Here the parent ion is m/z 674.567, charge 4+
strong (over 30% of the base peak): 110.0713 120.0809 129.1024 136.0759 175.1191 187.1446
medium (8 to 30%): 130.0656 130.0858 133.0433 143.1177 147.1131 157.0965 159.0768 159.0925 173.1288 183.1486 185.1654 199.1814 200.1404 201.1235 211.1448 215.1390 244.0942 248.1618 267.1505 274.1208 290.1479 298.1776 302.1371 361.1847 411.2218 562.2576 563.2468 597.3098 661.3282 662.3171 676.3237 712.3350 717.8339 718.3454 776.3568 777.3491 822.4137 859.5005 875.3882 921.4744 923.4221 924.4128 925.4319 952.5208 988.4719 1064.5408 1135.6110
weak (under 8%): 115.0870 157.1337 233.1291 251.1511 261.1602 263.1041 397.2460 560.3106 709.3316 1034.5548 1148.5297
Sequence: YPSLVPHHQC(cam)SQLC(cam)LYDWYTK [almost certain]
Modified residues: carbamidomethylation on C10 and carbamidomethylation on C14
Molecular formula: C123H175N31O34S2
Protein match: Acylamino-acid-releasing enzyme (APEH, P25154)
Species: Oryctolagus cuniculus
Precursor neutral mass: 2694.239 Da
Peak assignments: {"147.1131": "y1", "248.1618": "y2", "411.2218": "y3", "597.3098": "y4", "712.3350": "y5", "875.3882": "y6", "988.4719": "y7", "1148.5297": "y8", "560.3106": "b5", "717.8339": "b12++", "129.1024": "y1-H2O", "130.0858": "y1-NH3", "290.1479": "y4-H2O++", "709.3316": "b12-NH3++", "233.1291": "a2", "298.1776": "int PSL", "397.2460": "int PSLV", "110.0713": "immonium H", "133.0433": "immonium C(cam)", "136.0759": "immonium Y", "159.0925": "immonium W"}

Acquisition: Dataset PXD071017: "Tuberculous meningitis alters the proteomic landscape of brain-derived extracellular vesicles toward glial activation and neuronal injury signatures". Species: Oryctolagus cuniculus. Brain tissue EVs isolated by differential centrifugation and size exclusion chromatography; SDS solubilization, trypsin/LysC digestion, C18 desalting; nanoLC-MS/MS on Orbitrap Exploris 240, 110 min gradient, label-free. Experimental condition: material: brain-derived extracellular vesicles. Proteins were digested with trypsin. For these measurements the instrument was Orbitrap Exploris 240.